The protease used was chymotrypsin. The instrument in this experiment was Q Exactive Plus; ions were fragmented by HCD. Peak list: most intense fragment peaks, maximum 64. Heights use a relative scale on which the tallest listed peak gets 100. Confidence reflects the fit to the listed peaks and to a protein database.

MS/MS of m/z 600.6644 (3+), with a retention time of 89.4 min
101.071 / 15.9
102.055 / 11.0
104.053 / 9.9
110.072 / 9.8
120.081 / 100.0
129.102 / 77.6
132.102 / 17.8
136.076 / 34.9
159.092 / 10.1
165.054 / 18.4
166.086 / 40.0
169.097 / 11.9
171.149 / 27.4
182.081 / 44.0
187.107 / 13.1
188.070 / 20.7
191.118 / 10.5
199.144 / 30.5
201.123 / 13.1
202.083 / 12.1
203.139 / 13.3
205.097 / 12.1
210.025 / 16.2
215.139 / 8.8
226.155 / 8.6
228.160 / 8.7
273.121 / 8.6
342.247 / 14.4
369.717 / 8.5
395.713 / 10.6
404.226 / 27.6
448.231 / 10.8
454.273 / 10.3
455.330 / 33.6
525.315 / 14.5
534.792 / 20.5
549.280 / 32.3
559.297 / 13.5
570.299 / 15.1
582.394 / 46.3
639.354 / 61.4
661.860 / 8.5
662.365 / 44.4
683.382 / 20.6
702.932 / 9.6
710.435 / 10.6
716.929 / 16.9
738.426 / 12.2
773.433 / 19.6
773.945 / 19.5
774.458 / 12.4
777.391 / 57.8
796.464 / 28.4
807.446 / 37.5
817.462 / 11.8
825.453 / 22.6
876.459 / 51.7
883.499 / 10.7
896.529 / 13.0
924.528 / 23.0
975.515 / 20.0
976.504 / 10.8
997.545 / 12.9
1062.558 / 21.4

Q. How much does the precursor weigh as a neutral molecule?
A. By the relation M = (m/z − 1.00728) × 3, M is 1798.971 Da.

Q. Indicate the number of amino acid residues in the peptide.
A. Length: 16 residues.

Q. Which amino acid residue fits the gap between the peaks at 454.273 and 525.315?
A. The gap comes to 71.042. The residue that fits is alanine (A), residue mass 71.037.

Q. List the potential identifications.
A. RVPTANVSVVDLTC(+57.02)RL
Posterior probability: 0.99

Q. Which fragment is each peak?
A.
| m/z | ion |
|---|---|
| 132.102 | y1 |
| 448.231 | y3 |
| 549.280 | y4 |
| 662.365 | y5 |
| 777.391 | y6 |
| 876.459 | y7 |
| 975.515 | y8 |
| 1062.558 | y9 |
| 454.273 | b4 |
| 525.315 | b5 |
| 639.354 | b6 |
| 738.426 | b7 |
| 369.717 | b7(2+) |
| 825.453 | b8 |
| 924.528 | b9 |
| 120.081 | b2-NH3(2+) |
| 807.446 | b8-H2O |
| 404.226 | b8-H2O(2+) |
| 896.529 | a9 |
| 169.097 | int VS-H2O |
| 171.149 | int VV-CO |
| 187.107 | int VS |
| 199.144 | int VV |
| 215.139 | int LT |

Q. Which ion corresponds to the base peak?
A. m/z 120.081 represents b2-NH3(2+), namely the first 2 residues (RV), charge 2+ after loss of ammonia.

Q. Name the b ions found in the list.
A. b4, b5, b6, b7, b8 and b9.